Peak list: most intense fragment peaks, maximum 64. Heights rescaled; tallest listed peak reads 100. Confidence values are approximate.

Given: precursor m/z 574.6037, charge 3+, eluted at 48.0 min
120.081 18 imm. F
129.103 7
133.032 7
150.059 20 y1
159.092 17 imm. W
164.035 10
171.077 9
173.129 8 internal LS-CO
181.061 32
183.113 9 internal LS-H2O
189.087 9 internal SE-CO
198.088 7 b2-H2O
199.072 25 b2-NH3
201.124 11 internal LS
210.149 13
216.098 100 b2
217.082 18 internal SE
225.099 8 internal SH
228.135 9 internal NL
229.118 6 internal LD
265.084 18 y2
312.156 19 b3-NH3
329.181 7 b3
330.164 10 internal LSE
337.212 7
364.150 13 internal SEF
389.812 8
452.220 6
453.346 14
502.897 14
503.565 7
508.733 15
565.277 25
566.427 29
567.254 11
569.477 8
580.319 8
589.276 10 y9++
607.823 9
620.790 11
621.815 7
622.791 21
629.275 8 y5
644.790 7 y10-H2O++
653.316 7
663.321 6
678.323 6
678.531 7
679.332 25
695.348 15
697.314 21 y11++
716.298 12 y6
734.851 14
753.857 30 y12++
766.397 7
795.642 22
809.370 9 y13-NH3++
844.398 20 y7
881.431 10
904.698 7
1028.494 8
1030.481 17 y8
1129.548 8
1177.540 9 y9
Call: SQLSEFWKSHNLDM
Reliability: high
Next best: n/a
Mods: none | Chemical formula: C76H112N20O24S | Monoisotopic mass: 1720.7879 Da | Precursor error: +0.8 ppm | Share of listed intensity explained: 53% | Cleavages seen: 9 of 13 | Protein match: Cathepsin E (CTSE, P14091) | Residues whose order the peaks leave open: S1-Q2, S4-E5, H10-L12

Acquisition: Taxon: Homo sapiens. Fragmentation type: HCD.